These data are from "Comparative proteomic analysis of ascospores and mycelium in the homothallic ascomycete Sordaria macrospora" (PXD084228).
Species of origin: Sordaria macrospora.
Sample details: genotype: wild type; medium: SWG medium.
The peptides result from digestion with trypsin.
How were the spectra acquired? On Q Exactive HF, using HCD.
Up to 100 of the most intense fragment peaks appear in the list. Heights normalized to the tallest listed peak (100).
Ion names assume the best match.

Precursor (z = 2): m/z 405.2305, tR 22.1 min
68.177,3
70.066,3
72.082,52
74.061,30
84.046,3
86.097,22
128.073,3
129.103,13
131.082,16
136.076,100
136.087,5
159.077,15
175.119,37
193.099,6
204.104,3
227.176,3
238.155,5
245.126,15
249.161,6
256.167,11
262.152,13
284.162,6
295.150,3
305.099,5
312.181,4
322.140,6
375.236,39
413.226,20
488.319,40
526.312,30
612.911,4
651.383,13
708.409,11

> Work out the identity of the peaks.
175.119 y1, 262.152 y2, 375.236 y3, 488.319 y4, 651.383 y5, 708.409 y6, 159.077 b2, 322.140 b3, 245.126 y2-NH3, 74.061 a1, 131.082 a2, 227.176 internal-LL, 86.097 L/I immonium, 136.076 Y immonium

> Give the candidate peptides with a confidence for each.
{"TGYLLSR": "near certain, 99%"}

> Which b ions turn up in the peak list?
b2 and b3.

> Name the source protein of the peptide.
General stress protein FMN-binding split barrel domain-containing protein (SMACR_00802, A0A8S8ZZU6), residues 109 to 115.

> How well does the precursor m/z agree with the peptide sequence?
+2.6 ppm, based on a calculated m/z of 405.2294.